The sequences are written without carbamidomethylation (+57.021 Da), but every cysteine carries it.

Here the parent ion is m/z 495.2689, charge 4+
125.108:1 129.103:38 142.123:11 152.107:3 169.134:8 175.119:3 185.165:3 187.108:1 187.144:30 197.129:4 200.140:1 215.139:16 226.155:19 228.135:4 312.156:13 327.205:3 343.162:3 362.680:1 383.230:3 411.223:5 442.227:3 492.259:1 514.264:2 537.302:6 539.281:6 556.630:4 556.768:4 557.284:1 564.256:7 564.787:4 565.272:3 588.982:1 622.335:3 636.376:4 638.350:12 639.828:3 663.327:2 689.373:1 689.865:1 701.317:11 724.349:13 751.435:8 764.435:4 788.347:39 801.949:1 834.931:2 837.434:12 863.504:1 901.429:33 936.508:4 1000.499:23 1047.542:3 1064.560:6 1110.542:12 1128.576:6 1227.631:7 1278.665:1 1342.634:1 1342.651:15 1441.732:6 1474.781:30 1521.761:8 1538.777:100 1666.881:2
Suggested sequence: ITPKPVDVQVISHNM(+15.99)QR (confidence 99%)
PTMs: oxidation on M15; Elemental formula: C85H144N26O26S; Calculated monoisotopic mass: 1977.0466 Da; Mass error: -0.0 ppm; Bond coverage: 14 of 16
What each peak is:
- y1, 175.119
- y4, 564.256
- y5, 701.317
- y6, 788.347
- y7, 901.429
- y8, 1000.499
- y9²⁺, 564.787
- y10, 1227.631
- y11, 1342.651
- y12, 1441.732
- y13, 1538.777
- y14, 1666.881
- y16³⁺, 622.335
- b2, 215.139
- b7, 751.435
- y6-CH4SO, 724.349
- y7-CH4SO, 837.434
- y8-CH4SO, 936.508
- y9-CH4SO, 1064.560
- y9-H2O, 1110.542
- y11-CH4SO, 1278.665
- y13-CH4SO, 1474.781
- y13-NH3, 1521.761
- b2-H2O, 197.129
- a2, 187.144
- int. VQ-CO, 200.140
- int. PK, 226.155
- int. VQ, 228.135
- int. PVD, 312.156
- int. TPK, 327.205
- int. DVQ, 343.162
- int. PVDV, 411.223
- int. VDVQ, 442.227
- int. PKPVD, 537.302
- int. PVDVQ, 539.281
- int. PKPVDV, 636.376
- int. PVDVQV, 638.350

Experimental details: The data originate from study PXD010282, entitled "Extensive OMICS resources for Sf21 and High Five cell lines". Species in the dataset: Spodoptera frugiperda and Trichoplusia ni. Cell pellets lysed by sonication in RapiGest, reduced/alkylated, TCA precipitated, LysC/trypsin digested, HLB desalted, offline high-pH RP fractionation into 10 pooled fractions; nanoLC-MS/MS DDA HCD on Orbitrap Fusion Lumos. Experimental condition: strain: High Five; material: cells; extract: tryptic peptides, high pH reversed-phase prefractionated; method: MaxQuant Andromeda peak list, HCD FTMS. Peptides were generated by digestion with trypsin. Processing: isotope clusters collapsed and converted to charge 1; other peaks left as measured.